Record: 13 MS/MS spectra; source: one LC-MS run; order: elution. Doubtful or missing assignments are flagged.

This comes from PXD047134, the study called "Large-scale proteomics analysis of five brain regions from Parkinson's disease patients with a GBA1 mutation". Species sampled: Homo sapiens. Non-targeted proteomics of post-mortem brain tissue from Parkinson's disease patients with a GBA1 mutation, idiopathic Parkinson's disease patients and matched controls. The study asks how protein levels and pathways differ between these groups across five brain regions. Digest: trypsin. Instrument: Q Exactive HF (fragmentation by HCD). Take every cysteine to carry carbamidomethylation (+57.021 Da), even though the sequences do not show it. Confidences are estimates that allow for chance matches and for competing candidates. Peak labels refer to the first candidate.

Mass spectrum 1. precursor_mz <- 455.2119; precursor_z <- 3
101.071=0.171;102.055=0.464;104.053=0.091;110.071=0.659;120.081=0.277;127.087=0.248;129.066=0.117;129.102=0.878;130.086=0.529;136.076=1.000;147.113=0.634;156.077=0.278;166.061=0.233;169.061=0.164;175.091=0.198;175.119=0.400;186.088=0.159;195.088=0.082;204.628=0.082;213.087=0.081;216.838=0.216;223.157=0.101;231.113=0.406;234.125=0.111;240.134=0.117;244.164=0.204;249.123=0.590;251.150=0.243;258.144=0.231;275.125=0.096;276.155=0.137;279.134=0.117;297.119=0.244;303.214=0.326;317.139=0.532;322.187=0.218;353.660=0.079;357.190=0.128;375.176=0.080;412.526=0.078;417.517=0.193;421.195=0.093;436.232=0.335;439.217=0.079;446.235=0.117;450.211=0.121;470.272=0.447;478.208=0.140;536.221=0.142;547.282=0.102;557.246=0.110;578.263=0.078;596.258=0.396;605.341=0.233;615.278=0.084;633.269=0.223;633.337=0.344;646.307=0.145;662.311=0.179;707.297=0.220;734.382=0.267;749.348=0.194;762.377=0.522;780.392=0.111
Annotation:
175.119 → y1
303.214 → y2
547.282 → y4
662.311 → y5
749.348 → y6
375.176 → y6²⁺
557.246 → y10²⁺
417.517 → y11³⁺
251.150 → b2
223.157 → a2
102.055 → immonium E
110.071 → immonium H
136.076 → immonium Y
Candidate: IHGSGYSDEDKR (leaning, 80%); or another sequence or form (doubtful, 20%)
Observed mass: 1362.614 Da

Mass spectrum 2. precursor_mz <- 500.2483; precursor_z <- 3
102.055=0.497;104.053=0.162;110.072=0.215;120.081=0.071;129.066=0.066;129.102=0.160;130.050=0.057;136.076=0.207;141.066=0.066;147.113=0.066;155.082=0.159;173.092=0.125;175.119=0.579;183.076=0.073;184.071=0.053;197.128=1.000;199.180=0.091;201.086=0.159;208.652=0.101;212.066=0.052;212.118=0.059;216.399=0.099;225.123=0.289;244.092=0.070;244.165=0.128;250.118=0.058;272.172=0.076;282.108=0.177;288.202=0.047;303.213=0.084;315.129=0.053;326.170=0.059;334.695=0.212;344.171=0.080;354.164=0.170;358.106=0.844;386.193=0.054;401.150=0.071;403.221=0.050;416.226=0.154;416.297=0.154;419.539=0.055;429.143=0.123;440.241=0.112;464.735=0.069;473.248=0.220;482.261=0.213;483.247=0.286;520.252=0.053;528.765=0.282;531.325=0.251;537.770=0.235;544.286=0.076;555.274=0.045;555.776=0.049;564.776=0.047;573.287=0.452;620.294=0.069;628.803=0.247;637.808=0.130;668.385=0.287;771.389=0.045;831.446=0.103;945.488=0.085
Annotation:
175.119 → y1
303.213 → y2
416.297 → y3
208.652 → y3²⁺
531.325 → y4
668.385 → y5
334.695 → y5²⁺
831.446 → y6
416.226 → y6²⁺
945.488 → y7
473.248 → y7²⁺
537.770 → y8²⁺
573.287 → y9²⁺
628.803 → y10²⁺
419.539 → y10³⁺
354.164 → b3
464.735 → y7-NH3²⁺
528.765 → y8-H2O²⁺
564.776 → y9-NH3²⁺
620.294 → y10-NH3²⁺
225.123 → b2-H2O
102.055 → a1
326.170 → a3
155.082 → internal-E[Dehydrated]A-CO
173.092 → internal-AE-CO
183.076 → internal-E[Dehydrated]A
201.086 → internal-AE
244.092 → internal-EN
315.129 → internal-AEN
110.072 → immonium H
136.076 → immonium Y
Candidate: ELE[Dehydrated]AENYHDIKR (tentative, 60%); or E[Dehydrated]LEAENYHDIKR (doubtful, 30%)
Observed mass: 1497.723 Da

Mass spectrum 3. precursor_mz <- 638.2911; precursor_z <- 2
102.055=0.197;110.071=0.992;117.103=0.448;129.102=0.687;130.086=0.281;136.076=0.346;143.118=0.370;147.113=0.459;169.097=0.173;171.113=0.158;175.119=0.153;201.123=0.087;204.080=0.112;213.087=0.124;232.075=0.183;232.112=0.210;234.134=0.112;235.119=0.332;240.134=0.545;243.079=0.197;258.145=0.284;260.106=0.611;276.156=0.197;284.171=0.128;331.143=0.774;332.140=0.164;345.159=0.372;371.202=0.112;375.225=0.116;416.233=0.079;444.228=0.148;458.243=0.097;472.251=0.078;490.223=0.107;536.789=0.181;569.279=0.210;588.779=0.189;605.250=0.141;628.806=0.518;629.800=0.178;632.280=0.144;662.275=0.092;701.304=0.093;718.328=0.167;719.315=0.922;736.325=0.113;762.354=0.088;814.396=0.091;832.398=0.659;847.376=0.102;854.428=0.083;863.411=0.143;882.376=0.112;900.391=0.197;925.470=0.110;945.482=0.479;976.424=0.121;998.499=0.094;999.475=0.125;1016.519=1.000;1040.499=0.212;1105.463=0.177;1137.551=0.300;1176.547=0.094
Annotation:
175.119 → y1
490.223 → y4
605.250 → y5
718.328 → y6
847.376 → y7
976.424 → y8
1105.463 → y9
171.113 → b2
701.304 → y6-NH3
143.118 → a2
102.055 → immonium E
Candidate: AVEEELDAEDR (fairly confident, 90%)
PTMs: none | Chemical formula: C51H82N14O24 | Backbone bonds with an ion: 7 of 10 | Observed mass: 1274.568 Da | Residues the ladder does not order: A1-V2, A8-D10

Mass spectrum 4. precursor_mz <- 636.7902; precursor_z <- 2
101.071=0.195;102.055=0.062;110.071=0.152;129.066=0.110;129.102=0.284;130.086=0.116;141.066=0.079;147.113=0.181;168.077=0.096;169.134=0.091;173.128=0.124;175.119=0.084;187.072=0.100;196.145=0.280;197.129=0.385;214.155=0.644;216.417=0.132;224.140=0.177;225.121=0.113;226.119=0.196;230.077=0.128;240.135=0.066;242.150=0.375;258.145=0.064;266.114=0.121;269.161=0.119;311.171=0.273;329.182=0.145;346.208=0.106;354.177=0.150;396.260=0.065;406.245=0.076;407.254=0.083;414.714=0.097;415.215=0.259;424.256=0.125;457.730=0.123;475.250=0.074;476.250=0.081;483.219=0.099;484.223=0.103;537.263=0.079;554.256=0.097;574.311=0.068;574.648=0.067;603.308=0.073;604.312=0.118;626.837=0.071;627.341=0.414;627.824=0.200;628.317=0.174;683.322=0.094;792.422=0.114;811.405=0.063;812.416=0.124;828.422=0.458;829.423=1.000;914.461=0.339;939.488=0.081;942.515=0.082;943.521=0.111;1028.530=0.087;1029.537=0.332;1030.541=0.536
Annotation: none made
Candidate: unidentified
Observed mass: 1271.566 Da

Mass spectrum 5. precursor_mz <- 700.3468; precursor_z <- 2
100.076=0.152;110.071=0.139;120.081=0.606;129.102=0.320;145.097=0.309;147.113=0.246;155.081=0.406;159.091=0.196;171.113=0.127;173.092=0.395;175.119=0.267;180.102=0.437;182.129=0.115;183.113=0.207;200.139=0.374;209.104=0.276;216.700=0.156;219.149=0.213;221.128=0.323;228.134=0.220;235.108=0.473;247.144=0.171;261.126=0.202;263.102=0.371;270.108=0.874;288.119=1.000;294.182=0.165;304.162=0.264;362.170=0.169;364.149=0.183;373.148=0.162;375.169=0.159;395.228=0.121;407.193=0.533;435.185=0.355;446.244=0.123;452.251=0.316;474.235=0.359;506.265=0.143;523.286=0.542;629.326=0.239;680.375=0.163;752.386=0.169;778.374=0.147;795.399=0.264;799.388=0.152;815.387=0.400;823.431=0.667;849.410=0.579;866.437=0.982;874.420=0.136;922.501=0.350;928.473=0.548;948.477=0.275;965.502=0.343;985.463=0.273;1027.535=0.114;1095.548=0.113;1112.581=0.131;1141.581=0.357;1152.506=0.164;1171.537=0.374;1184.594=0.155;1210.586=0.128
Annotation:
147.113 → y1
294.182 → y2
395.228 → y3
452.251 → y4
523.286 → y5
680.375 → y6
795.399 → y7
866.437 → y8
965.502 → y9
1112.581 → y10
173.092 → b2
288.119 → b3
435.185 → b4
129.102 → y1-H2O
506.265 → y5-NH3
778.374 → y7-NH3
849.410 → y8-NH3
948.477 → y9-NH3
1095.548 → y10-NH3
1210.586 → y11-NH3
155.081 → b2-H2O
270.108 → b3-H2O
145.097 → a2
407.193 → a4
171.113 → internal-VA
219.149 → internal-FV-CO
235.108 → internal-DF-CO
247.144 → internal-FV
263.102 → internal-DF
362.170 → internal-DFV
364.149 → internal-TDF
120.081 → immonium F
Candidate: ATDFVADR[Deamidated]AGTFK (fairly confident, 90%)
PTMs: citrullination on R8 | Chemical formula: C62H94N16O21 | Backbone bonds with an ion: 11 of 12 | Observed mass: 1398.679 Da | Residues the ladder does not order: A1-T2

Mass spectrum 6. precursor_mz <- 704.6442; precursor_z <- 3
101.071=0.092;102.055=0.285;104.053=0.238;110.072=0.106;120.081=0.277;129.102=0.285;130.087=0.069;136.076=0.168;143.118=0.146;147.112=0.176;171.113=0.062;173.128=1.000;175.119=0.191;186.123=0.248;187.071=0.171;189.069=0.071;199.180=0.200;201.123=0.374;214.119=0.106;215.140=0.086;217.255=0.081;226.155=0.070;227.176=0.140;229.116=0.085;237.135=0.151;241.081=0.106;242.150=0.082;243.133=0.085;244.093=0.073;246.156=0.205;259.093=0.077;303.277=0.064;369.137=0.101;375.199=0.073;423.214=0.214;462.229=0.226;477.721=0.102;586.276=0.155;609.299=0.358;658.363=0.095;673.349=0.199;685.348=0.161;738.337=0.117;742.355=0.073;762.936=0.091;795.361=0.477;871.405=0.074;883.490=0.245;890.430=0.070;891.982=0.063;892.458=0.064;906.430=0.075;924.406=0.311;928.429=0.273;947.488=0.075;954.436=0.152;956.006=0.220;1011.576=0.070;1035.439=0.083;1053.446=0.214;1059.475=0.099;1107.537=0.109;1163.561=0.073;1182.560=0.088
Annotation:
175.119 → y1
246.156 → y2
375.199 → y3
462.229 → y4
609.299 → y5
738.337 → y6
795.361 → y7
924.406 → y8
1053.446 → y9
237.135 → b2
423.214 → b3
586.276 → b4
685.348 → b5
871.405 → b7
928.429 → b8
1059.475 → b9
1035.439 → y9-H2O
187.071 → internal-GE
189.069 → internal-GM
241.081 → internal-EE-H2O
244.093 → internal-GEG
259.093 → internal-EE
102.055 → immonium E
104.053 → immonium M
110.072 → immonium H
120.081 → immonium F
136.076 → immonium Y
Candidate: VHWYVGEGMEEGEFSEAR (confident, 99%)
PTMs: none | Chemical formula: C93H130N24O31S | Backbone bonds with an ion: 15 of 17 | Observed mass: 2110.911 Da | Residues the ladder does not order: V1-H2, G6-E7

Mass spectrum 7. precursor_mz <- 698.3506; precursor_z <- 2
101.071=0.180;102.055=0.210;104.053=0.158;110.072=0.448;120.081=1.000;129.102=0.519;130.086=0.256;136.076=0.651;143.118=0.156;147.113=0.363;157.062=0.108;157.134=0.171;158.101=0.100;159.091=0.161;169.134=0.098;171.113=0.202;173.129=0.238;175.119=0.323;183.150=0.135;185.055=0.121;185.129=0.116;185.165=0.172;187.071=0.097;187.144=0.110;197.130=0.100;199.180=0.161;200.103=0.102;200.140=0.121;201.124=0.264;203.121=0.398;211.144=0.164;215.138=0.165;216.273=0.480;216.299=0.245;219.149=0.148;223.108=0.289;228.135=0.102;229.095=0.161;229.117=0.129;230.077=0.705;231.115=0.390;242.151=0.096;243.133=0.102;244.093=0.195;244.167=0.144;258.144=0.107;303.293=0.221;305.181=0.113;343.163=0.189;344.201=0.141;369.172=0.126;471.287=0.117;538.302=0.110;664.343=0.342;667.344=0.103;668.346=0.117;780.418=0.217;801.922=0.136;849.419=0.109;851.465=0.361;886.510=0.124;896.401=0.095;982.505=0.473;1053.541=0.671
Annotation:
175.119 → y1
538.302 → y4
667.344 → y5
851.465 → y7
982.505 → y8
1053.541 → y9
230.077 → b2
343.163 → b3
102.055 → immonium E
104.053 → immonium M
136.076 → immonium Y
Candidate: NN[Deamidated]IAMALEVTYR (leaning, 70%); or N[Deamidated]NIAMALEVTYR (doubtful, 30%)
Observed mass: 1394.687 Da

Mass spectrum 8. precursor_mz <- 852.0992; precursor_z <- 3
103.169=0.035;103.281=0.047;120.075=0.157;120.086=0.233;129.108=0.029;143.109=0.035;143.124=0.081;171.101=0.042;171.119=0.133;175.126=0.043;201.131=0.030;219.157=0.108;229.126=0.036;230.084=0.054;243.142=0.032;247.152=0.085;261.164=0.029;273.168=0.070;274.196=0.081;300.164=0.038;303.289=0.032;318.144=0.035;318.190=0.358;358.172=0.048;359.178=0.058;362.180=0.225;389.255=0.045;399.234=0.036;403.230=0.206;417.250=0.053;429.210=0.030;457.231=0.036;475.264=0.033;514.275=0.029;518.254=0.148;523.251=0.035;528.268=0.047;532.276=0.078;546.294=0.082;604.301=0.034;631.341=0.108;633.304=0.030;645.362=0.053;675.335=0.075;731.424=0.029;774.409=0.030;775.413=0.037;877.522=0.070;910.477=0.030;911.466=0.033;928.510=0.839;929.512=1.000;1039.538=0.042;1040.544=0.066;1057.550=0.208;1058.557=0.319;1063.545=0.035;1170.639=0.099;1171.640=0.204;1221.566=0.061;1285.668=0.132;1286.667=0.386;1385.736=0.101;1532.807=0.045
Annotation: none made
Candidate: no reliable match
Observed mass: 2553.276 Da

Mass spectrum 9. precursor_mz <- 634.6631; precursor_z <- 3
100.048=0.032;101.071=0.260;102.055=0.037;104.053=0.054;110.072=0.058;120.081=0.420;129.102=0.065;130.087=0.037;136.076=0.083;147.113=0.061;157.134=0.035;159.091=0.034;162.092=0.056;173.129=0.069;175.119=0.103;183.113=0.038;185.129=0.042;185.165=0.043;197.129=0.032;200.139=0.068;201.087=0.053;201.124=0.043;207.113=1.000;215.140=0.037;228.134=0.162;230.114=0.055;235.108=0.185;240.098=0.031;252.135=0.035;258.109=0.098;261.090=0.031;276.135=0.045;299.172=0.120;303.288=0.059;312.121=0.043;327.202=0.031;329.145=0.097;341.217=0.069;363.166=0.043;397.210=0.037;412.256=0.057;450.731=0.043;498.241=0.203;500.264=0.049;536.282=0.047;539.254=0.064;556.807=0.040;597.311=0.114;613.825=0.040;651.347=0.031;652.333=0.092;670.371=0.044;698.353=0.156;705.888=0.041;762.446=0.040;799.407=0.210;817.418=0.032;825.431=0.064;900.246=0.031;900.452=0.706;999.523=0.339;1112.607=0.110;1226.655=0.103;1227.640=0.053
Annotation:
147.113 → y1
450.731 → y7²⁺
500.264 → y8²⁺
1112.607 → y9
556.807 → y9²⁺
1227.640 → y10
900.452 → b8
999.523 → b9
129.102 → y1-H2O
130.087 → y1-NH3
102.055 → immonium E
104.053 → immonium M
136.076 → immonium Y
Candidate: ILEANMDIVYKDM[Oxidation]VTK as its M+3 isotope (fairly confident, 85%); or another sequence or form (doubtful, 15%)
PTMs: oxidation on M13 | Chemical formula: C83H139N19O27S2 | Backbone bonds with an ion: 5 of 15 | Observed mass: 1900.967 Da (M+3 peak) | Residues the ladder does not order: I1-M6, Y10-T15

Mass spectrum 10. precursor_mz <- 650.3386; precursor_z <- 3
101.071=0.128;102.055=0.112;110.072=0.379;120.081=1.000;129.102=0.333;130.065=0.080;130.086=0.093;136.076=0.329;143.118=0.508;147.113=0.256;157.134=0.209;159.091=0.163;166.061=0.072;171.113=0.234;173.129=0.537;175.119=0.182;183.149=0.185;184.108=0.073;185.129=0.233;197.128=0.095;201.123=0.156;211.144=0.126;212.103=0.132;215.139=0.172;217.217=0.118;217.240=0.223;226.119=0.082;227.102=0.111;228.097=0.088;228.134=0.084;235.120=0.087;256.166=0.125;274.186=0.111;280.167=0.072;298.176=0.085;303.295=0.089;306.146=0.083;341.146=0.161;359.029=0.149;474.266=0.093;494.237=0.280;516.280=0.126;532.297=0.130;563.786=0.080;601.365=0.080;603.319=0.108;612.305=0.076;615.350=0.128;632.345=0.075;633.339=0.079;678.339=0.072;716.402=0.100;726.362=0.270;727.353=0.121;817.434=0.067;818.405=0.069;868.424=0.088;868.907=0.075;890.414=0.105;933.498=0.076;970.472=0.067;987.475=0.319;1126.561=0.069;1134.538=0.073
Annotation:
147.113 → y1
890.414 → y8
987.475 → y9
494.237 → y9²⁺
1134.538 → y10
726.362 → y13²⁺
201.123 → b2
298.176 → b3
716.402 → b7
129.102 → y1-H2O
130.086 → y1-NH3
280.167 → b3-H2O
173.129 → a2
306.146 → internal-SFA
341.146 → internal-PNE
516.280 → internal-PISFA
615.350 → internal-PISFAV
101.071 → immonium Q
102.055 → immonium E
120.081 → immonium F
Candidate: TVPISFAVFPNEDGSLQK (fairly confident, 90%)
PTMs: none | Chemical formula: C89H137N21O28 | Backbone bonds with an ion: 8 of 17 | Observed mass: 1947.994 Da | Residues the ladder does not order: T1-V2, I4-S5, F6-A7, N11-Q17

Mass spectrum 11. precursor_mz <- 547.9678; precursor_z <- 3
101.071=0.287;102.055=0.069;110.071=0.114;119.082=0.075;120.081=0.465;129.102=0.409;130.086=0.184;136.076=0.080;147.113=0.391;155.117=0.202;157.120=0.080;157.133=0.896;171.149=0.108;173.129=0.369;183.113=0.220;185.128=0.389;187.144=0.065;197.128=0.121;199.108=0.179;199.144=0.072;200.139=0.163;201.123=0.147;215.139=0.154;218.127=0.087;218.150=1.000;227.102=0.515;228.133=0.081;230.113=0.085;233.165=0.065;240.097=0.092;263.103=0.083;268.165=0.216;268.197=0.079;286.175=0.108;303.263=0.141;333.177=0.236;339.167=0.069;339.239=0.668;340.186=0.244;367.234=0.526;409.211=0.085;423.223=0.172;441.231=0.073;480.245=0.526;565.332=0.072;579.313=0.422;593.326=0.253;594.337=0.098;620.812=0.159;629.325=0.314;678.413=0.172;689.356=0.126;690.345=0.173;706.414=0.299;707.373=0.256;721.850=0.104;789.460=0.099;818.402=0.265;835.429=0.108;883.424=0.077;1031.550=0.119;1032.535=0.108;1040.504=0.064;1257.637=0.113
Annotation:
147.113 → y1
218.150 → y2
333.177 → y3
480.245 → y4
579.313 → y5
707.373 → y6
835.429 → y7
1257.637 → y11
629.325 → y11²⁺
185.128 → b2
286.175 → b3
593.326 → b6
706.414 → b7
129.102 → y1-H2O
130.086 → y1-NH3
200.139 → y2-H2O
201.123 → y2-NH3
689.356 → y6-H2O
690.345 → y6-NH3
818.402 → y7-NH3
409.211 → y7-H2O²⁺
1031.550 → y9-H2O
1032.535 → y9-NH3
620.812 → y11-NH3²⁺
268.165 → b3-H2O
367.234 → b4-H2O
157.133 → a2
565.332 → a6
678.413 → a7
187.144 → internal-LT-CO
197.128 → internal-VP
215.139 → internal-LT
228.133 → internal-QV
230.113 → internal-TQ
263.103 → internal-FD
423.223 → internal-PE[Dehydrated]LT
101.071 → immonium Q
120.081 → immonium F
Candidate: ALTVPE[Dehydrated]LTQQVFDAK (leaning, 65%); or ALTVPELT[Dehydrated]QQVFDAK (doubtful, 20%); or another sequence or form (doubtful, 15%)
Observed mass: 1640.882 Da

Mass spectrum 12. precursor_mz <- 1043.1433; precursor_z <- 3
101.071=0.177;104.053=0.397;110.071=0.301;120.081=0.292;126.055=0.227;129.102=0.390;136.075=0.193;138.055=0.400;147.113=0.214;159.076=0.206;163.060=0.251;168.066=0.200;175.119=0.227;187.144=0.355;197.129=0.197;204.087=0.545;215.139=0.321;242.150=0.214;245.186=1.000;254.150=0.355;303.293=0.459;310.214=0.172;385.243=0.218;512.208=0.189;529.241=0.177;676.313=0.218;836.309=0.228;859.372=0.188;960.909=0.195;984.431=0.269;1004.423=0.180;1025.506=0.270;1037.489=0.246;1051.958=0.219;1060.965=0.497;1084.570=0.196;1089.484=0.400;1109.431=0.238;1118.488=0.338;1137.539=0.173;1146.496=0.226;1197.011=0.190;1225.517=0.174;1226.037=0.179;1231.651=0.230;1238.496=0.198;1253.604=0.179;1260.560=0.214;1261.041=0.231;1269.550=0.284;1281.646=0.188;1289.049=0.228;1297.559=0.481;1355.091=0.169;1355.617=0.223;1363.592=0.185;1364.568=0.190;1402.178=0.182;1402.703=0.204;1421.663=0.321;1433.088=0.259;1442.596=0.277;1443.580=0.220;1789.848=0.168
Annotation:
245.186 → y2
836.309 → b7
1109.431 → b9
960.909 → b16²⁺
1004.423 → b17²⁺
1060.965 → b18²⁺
1089.484 → b19²⁺
1146.496 → b21²⁺
1197.011 → b22²⁺
1225.517 → b23²⁺
1297.559 → b25²⁺
385.243 → y4-H2O
1137.539 → y23-H2O²⁺
1051.958 → b18-H2O²⁺
1260.560 → b24-NH3²⁺
1289.049 → b25-NH3²⁺
1433.088 → b28-H2O²⁺
101.071 → immonium Q
104.053 → immonium M
110.071 → immonium H
120.081 → immonium F
Candidate: KESESCDCLQGFQLTHSLGGGTGSGMGTLL (fairly confident, 90%)
PTMs: only the fixed ones | Chemical formula: C128H207N37O48S3 | Backbone bonds with an ion: 11 of 29 | Observed mass: 3126.408 Da | Residues the ladder does not order: K1-D7, C8-L9, Q10-H16, S24-G25, M26-T28

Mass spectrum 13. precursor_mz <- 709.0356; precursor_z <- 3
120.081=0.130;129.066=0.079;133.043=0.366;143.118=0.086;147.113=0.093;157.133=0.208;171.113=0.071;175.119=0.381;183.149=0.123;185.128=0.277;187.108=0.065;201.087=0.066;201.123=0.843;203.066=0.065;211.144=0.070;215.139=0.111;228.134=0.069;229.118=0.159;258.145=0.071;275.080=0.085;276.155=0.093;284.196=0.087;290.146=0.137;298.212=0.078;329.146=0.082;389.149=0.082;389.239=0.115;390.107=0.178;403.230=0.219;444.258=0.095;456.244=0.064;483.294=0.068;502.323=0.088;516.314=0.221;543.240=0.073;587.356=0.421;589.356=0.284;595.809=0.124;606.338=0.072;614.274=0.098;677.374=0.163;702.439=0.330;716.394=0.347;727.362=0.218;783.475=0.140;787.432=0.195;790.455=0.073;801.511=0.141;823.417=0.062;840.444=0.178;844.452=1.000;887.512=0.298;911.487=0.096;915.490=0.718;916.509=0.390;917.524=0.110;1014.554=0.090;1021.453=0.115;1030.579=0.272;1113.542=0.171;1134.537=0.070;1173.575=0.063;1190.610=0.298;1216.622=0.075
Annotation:
175.119 → y1
606.338 → y5
677.374 → y6
790.455 → y7
887.512 → y8
444.258 → y8²⁺
120.081 → immonium F
133.043 → immonium C(cam)
Candidate: MGLVSCGPPPELPLAQVFGR (leaning, 75%); or another sequence or form (doubtful, 25%)
Observed mass: 2124.085 Da